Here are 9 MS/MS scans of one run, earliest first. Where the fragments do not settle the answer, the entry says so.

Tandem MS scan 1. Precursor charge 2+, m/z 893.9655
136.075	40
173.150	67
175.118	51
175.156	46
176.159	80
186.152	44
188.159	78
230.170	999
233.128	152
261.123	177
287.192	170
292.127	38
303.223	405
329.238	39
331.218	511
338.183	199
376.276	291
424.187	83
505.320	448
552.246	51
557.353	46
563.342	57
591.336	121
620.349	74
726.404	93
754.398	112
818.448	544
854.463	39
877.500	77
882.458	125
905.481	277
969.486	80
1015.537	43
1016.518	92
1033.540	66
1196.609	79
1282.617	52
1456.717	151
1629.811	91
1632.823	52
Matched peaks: imm Y at 136.075; intact tag at 230.170; internal PY-CO at 233.128; internal PY at 261.123; internal YQ at 292.127; a1 at 303.223; b1 at 331.218; y1 at 376.276; internal PYY at 424.187; y2 at 505.320; internal PYYQ at 552.246; a3 at 563.342; b3 at 591.336; y3 at 620.349; a4 at 726.404; b4 at 754.398; y5 at 818.448; a5 at 854.463; b5 at 882.458; y6 at 905.481; b6 at 969.486; y7-H2O at 1015.537; y7-NH3 at 1016.518; y7 at 1033.540; y8 at 1196.609; b9 at 1282.617; y10 at 1456.717
Likeliest peptide: [TMT6plex]-TPYYQSPTDEK[TMT6plex], near certain, 99%
Mods: a TMT 6/10/11-plex tag on the N-terminus and a TMT 6/10/11-plex tag on K11

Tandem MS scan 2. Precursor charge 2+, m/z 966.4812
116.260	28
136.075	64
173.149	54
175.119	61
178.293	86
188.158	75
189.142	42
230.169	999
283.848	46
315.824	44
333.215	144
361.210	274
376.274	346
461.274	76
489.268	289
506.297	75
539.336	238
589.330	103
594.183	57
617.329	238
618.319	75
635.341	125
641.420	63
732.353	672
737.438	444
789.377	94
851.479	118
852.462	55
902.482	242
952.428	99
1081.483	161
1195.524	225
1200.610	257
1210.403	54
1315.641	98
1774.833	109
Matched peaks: imm Y at 136.075; intact tag at 230.169; a1 at 333.215; b1 at 361.210; y1 at 376.274; a2 at 461.274; b2 at 489.268; y2 at 539.336; a3 at 589.330; b3 at 617.329; b4 at 732.353; y4 at 737.438; b5 at 789.377; y5 at 851.479; b6 at 952.428; b7 at 1081.483; b8 at 1195.524; y8 at 1200.610; y9 at 1315.641
Likeliest peptide: [TMT6plex]-MQQN[Deamidated]GYENPTYK[TMT6plex], near certain, 99%
Mods: a TMT 6/10/11-plex tag on the N-terminus, deamidation on N4 and a TMT 6/10/11-plex tag on K12

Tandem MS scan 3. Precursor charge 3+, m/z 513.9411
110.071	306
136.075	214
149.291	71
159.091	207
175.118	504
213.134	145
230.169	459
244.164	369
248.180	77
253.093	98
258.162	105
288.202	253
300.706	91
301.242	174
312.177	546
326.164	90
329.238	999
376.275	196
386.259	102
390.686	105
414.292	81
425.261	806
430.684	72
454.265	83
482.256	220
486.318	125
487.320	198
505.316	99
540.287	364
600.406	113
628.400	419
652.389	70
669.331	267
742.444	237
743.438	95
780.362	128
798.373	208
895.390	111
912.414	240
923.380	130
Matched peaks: imm H at 110.071; imm W at 159.091; y1 at 175.118; y3^2+ at 213.134; intact tag at 230.169; internal DH at 253.093; y2 at 288.202; a1 at 301.242; y5-H2O^2+ at 326.164; b1 at 329.238; y6-H2O^2+ at 390.686; y3 at 425.261; a2 at 487.320; y4 at 540.287; a3 at 600.406; b3 at 628.400; y5 at 669.331; b4 at 742.444; y6-H2O at 780.362; y6 at 798.373; y7-NH3 at 895.390; y7 at 912.414
Likeliest peptide: [TMT6plex]-VWINEEDHLR, near certain, 99%
Mods: a TMT 6/10/11-plex tag on the N-terminus
Taxon: Mus musculus

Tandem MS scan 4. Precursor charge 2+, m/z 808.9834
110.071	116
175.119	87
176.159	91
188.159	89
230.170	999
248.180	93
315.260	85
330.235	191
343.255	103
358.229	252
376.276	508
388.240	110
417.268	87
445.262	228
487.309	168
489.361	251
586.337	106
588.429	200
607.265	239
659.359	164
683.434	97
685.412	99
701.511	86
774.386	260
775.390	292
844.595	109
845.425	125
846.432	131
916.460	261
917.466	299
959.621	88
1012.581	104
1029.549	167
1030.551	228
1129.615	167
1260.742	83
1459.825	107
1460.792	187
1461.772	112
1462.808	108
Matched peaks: intact tag at 230.170; a1 at 330.235; b1 at 358.229; y1 at 376.276; a2 at 417.268; b2 at 445.262; y2 at 489.361; y3 at 588.429; b4 at 659.359; y4 at 701.511; b5 at 774.386; b6 at 845.425; b6 M+1 at 846.432; b7 at 916.460; b7 M+1 at 917.466; b8 at 1029.549
Likeliest peptide: [TMT6plex]-QSVDDAAIVIK[TMT6plex], near certain, 99%
Mods: a TMT 6/10/11-plex tag on the N-terminus and a TMT 6/10/11-plex tag on K11

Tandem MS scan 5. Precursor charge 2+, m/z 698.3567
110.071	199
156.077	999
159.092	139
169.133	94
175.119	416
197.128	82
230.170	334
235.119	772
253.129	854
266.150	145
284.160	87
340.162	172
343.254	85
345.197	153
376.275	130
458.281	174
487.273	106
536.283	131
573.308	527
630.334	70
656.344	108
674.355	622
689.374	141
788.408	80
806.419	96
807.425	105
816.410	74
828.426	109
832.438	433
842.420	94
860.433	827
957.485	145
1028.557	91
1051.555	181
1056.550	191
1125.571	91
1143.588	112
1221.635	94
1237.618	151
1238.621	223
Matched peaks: imm H at 110.071; y1 at 156.077; imm W at 159.092; internal PV-CO at 169.133; internal PV at 197.128; intact tag at 230.170; y2-H2O at 235.119; y2 at 253.129; internal PVS-H2O at 266.150; internal PVS at 284.160; y3 at 340.162; b1 at 343.254; b2 at 458.281; y5 at 536.283; b3 at 573.308; b4-H2O at 656.344; b4 at 674.355; a5 at 832.438; b5-H2O at 842.420; b5 at 860.433; b6 at 957.485; a7 at 1028.557; b7 at 1056.550; b8-H2O at 1125.571; b8 at 1143.588
Likeliest peptide: [TMT6plex]-LDDTWPVSPH, near certain, 99%
Mods: a TMT 6/10/11-plex tag on the N-terminus
Taxon: Mus musculus

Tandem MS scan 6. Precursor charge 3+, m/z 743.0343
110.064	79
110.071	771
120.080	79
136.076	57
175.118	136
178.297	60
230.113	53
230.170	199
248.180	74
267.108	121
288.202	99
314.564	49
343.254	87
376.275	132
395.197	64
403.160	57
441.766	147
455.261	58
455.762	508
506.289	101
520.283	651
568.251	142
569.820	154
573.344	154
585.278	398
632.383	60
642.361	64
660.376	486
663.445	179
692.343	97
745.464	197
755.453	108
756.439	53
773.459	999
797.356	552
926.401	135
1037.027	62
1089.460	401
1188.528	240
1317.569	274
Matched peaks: imm H at 110.071; imm Y at 136.076; y1 at 175.118; intact tag at 230.170; internal HE at 267.108; b1 at 343.254; internal PDW[Trp->Kynurenin] at 403.160; b6^2+ at 455.762; b7^2+ at 520.283; y4-NH3 at 568.251; b8^2+ at 569.820; b3 at 573.344; y4 at 585.278; a4 at 632.383; b4-H2O at 642.361; b4 at 660.376; a5 at 745.464; b5-H2O at 755.453; b5 at 773.459; y6 at 797.356; y7 at 926.401; y8 at 1089.460; y9 at 1188.528; y10 at 1317.569
Likeliest peptide: [TMT6plex]-LTESLHEVYEPDW[Trp->Kynurenin]YGR, very likely, 90%
Mods: a TMT 6/10/11-plex tag on the N-terminus and oxidation to kynurenine on W13

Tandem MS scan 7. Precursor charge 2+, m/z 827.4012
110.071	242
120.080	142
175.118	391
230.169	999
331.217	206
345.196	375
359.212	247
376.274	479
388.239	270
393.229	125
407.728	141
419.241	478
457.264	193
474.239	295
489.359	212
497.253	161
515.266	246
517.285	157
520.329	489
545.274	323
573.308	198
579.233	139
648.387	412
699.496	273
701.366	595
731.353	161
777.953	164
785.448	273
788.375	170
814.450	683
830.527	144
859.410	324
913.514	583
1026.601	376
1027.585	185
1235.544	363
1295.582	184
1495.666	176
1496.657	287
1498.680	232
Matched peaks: imm F at 120.080; y1 at 175.118; intact tag at 230.169; a1 at 331.217; b1 at 359.212; a2 at 388.239; y3 at 419.241; a3 at 517.285; b3 at 545.274; b4 at 731.353; b5 at 788.375; b6 at 859.410; b9 at 1235.544; y11 at 1295.582
Likeliest peptide: [TMT6plex]-EGEWGAFNDIMR, near certain, 99%
Mods: a TMT 6/10/11-plex tag on the N-terminus

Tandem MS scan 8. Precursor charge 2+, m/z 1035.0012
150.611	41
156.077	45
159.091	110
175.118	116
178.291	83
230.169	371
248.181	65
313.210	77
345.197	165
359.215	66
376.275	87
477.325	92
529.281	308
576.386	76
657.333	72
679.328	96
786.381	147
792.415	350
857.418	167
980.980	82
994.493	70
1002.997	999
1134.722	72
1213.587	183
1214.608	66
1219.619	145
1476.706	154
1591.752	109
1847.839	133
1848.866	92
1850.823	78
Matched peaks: imm W at 159.091; y1 at 175.118; intact tag at 230.169; b3-CH4SO at 529.281; y4 at 679.328; b5-CH4SO at 786.381; y5 at 792.415; b6-CH4SO at 857.418; precursor-CH4SO^2+ at 1002.997; b9-CH4SO at 1213.587; y9 at 1219.619; y11 at 1476.706; y12 at 1591.752
Likeliest peptide: [TMT6plex]-M[Oxidation]TDQEAIQDLW[Trp->Kynurenin]QWR, long shot, 20%; else [TMT6plex]-M[Oxidation]TDQEAIQDLWQW[Trp->Kynurenin]R, long shot, 20%
The site of the modification is ambiguous.

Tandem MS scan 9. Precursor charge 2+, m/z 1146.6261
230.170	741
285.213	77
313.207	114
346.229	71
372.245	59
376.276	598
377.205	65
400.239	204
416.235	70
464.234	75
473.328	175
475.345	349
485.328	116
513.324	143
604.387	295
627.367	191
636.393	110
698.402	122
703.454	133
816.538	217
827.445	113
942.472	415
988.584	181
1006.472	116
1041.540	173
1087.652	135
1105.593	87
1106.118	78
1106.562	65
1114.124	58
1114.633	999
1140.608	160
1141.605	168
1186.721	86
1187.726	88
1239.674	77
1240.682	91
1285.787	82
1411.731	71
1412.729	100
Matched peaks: intact tag at 230.170; y1 at 376.276; b1 at 377.205; b2-CH4SO at 400.239; b2 at 464.234; y2 at 475.345; b3-CH4SO at 513.324; y3 at 604.387; b4-CH4SO at 627.367; b5-CH4SO at 698.402; y4 at 703.454; y5 at 816.538; b6-CH4SO at 827.445; b7-CH4SO at 942.472; y7 at 988.584; b7 at 1006.472; b8-CH4SO at 1041.540; y8 at 1087.652; precursor-CH4SO^2+ at 1114.124; precursor-CH4SO^2+ M+1 at 1114.633; b9-CH4SO at 1140.608; b9-CH4SO M+1 at 1141.605; y9 at 1186.721; y9 M+1 at 1187.726; b10-CH4SO at 1239.674; b10-CH4SO M+1 at 1240.682; y10 at 1285.787; b12-CH4SO at 1411.731; b12-CH4SO M+1 at 1412.729
Likeliest peptide: [TMT6plex]-M[Oxidation]SINAEDVVVGDLVEVK[TMT6plex] via the M+1 peak, very likely, 85%
Mods: a TMT 6/10/11-plex tag on the N-terminus, oxidation on M1 and a TMT 6/10/11-plex tag on K17
Taxon: Mus musculus

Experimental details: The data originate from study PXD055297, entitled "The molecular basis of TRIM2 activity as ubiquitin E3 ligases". The study's record names Homo sapiens and Mus musculus. Sample details: method: TMT isobaric labelling, high pH reversed-phase fractionation, nanoLC-MS/MS DDA; fraction: fraction 10. enzyme=trypsin. Fragmented using HCD.